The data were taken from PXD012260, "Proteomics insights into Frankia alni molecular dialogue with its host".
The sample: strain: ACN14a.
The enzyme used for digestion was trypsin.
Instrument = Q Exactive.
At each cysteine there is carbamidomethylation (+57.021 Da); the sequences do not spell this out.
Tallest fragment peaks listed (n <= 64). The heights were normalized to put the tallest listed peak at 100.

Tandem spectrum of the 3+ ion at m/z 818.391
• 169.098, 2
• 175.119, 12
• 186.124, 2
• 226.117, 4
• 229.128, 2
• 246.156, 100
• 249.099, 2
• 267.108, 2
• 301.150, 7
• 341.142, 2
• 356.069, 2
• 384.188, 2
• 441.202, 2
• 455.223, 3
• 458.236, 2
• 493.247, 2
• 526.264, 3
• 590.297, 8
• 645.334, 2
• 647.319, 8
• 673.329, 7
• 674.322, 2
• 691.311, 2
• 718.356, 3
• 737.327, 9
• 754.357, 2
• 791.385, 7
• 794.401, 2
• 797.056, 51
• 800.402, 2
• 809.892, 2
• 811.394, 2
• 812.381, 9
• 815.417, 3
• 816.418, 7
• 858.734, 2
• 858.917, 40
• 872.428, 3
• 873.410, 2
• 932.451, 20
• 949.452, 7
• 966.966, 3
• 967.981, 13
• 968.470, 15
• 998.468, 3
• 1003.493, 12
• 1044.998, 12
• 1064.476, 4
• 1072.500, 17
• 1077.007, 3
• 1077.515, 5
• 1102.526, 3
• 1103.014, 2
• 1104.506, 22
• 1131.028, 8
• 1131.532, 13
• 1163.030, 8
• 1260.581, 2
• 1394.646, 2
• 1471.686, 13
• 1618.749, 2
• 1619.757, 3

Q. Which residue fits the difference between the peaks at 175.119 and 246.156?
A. Delta = 71.037; match: alanine (A) (residue mass 71.037).

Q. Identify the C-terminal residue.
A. The residue is arginine (R).

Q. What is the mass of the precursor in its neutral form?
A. 2452.151 Da, calculated as (m/z − 1.00728) × 3.

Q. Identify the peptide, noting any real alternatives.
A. KGDM[Oxidation]AAFPLSAAGRDEQAYPDAR - 0.99

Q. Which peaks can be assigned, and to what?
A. b2-NH3 169.098, y1 175.119, b2 186.124, y2-NH3 229.128, y2 246.156, b3 301.150, b4-CH4SO 384.188, b5-CH4SO 455.223, y4 458.236, b6-CH4SO 526.264, b7-CH4SO 673.329, y6-H2O 674.322, b7 737.327, precursor-CH4SO+++ 797.056, precursor-H2O+++ 812.381, y16++ 858.917, y17++ 932.451, y18++ 967.981, b19++ 998.468, y19++ 1003.493, y20++ 1077.007, y20++ isotope 1077.515, b21++ 1104.506, b22-H2O++ 1131.028, b22-H2O++ isotope 1131.532, y22++ 1163.030

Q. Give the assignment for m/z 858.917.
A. The peak at m/z 858.917 is the ion y16++, which here means the last 16 residues (PLSAAGRDEQAYPDAR), charge 2+.

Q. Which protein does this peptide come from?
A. Cytochrome P450 (FRAAL4113, Q0RIB5), residues 297 to 319.